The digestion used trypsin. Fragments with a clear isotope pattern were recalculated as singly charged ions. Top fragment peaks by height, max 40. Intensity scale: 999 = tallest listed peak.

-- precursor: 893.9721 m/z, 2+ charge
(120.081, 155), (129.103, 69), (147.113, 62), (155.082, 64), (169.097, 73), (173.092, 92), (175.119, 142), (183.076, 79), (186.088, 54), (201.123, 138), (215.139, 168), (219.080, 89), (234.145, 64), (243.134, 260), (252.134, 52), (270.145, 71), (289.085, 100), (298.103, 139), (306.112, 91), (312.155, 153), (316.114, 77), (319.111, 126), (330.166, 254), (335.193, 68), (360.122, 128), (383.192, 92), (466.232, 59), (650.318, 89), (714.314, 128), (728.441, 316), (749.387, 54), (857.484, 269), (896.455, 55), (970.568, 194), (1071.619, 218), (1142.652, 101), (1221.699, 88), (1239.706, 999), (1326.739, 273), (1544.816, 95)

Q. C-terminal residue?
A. Arginine, symbol R.

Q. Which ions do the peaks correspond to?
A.
175.119,y(1) +R
728.441,y(7)
857.484,y(8) +E
970.568,y(9) +L
1071.619,y(10) +T
1142.652,y(11) +A
1239.706,y(12) +P
1326.739,y(13) +S
1544.816,y(15) +SM
243.134,b(2) +IE
330.166,b(3) +S
1221.699,y(12)-H2O
312.155,b(3)-H2O
215.139,a(2)
155.082,int AT-H2O
169.097,int PA
173.092,int AT
219.080,int SM
252.134,int PAT-H2O
270.145,int PAT
306.112,int SMS

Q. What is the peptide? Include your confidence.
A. IESMSPATLEGALNVVR
How sure: 0.99

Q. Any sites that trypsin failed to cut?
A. None present.

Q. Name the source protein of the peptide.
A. SFRICE_025407 (SFRICE_025407, A0A2H1VML6, Spodoptera frugiperda), residues 13 to 29 (shared; other genes: 1).

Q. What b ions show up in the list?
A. b2 and b3.